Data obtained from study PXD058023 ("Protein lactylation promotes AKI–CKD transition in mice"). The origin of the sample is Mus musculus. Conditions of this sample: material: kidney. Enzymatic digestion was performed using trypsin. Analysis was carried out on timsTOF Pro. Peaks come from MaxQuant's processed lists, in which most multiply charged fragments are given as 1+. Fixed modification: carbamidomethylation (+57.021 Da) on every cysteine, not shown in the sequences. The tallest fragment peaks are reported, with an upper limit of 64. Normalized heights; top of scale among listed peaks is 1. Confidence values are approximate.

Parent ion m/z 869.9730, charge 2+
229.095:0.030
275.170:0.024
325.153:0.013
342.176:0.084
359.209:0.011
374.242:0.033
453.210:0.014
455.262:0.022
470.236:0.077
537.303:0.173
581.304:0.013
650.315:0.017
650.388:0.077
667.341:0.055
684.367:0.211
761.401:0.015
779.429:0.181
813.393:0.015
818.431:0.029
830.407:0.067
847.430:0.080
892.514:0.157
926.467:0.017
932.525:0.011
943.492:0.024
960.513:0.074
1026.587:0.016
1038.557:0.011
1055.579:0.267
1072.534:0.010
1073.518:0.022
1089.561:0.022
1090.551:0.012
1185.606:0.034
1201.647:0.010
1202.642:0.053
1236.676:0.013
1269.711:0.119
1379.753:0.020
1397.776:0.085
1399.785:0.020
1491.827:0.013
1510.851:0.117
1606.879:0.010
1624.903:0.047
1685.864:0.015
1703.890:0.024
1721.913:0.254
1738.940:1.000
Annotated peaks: 275.170 -> y_2 +QK, 374.242 -> y_3 +V, 537.303 -> y_4 +Y, 650.388 -> y_5 +I, 779.429 -> y_6 +E, 892.514 -> y_7 +I, 1055.579 -> y_8 +Y, 1269.711 -> y_9 +K(+86.04), 1397.776 -> y_10 +Q, 1510.851 -> y_11 +L, 1624.903 -> y_12 +N, 229.095 -> b_2 +NN, 342.176 -> b_3 +L, 470.236 -> b_4 +Q, 684.367 -> b_5 +K(+86.04), 847.430 -> b_6 +Y, 960.513 -> b_7 +I, 1089.561 -> b_8 +E, 1202.642 -> b_9 +I, 1038.557 -> y_8-NH3, 1379.753 -> y_10-H2O, 1606.879 -> y_12-H2O, 325.153 -> b_3-NH3, 453.210 -> b_4-NH3, 667.341 -> b_5-NH3, 830.407 -> b_6-NH3, 943.492 -> b_7-NH3, 1072.534 -> b_8-NH3, 1185.606 -> b_9-NH3, 932.525 -> a_7, 1738.940 -> precursor
Leading candidate: NNLQK(+86.04)YIEIYVQK - strong, 90%
Modifications: hydroxyisobutyrylation on K5 | Matched intensity: 86% | Backbone bonds with an ion: 11 of 12 | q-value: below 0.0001 | Precursor neutral mass: 1737.931 Da | Order taken from the database: Q12-K13